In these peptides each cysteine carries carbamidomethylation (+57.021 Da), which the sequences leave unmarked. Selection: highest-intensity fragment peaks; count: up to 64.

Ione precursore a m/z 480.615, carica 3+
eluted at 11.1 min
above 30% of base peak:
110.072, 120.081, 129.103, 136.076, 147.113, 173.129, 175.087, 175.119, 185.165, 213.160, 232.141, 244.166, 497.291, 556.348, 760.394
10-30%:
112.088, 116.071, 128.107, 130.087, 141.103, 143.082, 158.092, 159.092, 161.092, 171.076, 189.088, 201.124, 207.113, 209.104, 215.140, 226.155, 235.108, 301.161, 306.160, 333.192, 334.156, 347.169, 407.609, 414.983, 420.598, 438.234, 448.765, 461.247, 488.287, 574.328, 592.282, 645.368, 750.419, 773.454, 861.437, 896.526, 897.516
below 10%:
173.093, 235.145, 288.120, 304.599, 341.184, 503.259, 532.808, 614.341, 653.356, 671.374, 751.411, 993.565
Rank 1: IVYAPPKDPSKPK
Confidence in the match: firm
PTMs: none
Formula: C68H110N16O18
Matched intensity: 44%
Bond coverage: 8 of 12
Species: Mus musculus
Measured neutral mass: 1438.823 Da
Assigned peaks:
- y9++, 497.29
- a2, 185.17
- y1-H2O, 129.10
- imm(Y), 136.08
- y1, 147.11
- y2, 244.17
- y5, 556.35
- b2, 213.16
- int PPKD, 438.23
- y1-NH3, 130.09
- y2-H2O, 226.16
- y8, 896.53
- y8++, 448.77
- y9-H2O++, 488.29
- y6, 671.37
- y10++, 532.81
- y11++, 614.34
- y9, 993.57
- int PKD, 341.18
- y6-H2O, 653.36

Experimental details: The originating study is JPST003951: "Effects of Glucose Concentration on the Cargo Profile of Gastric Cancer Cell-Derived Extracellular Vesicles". The sample is from Mus musculus. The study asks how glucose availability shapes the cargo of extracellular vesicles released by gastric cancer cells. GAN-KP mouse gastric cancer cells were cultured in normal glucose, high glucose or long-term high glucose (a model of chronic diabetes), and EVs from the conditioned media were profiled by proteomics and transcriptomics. Sample details: strain: GAN-KP gastric cancer cells; material: extracellular vesicles from conditioned medium. Proteolytic enzyme: trypsin. The peptides were measured on Q Exactive.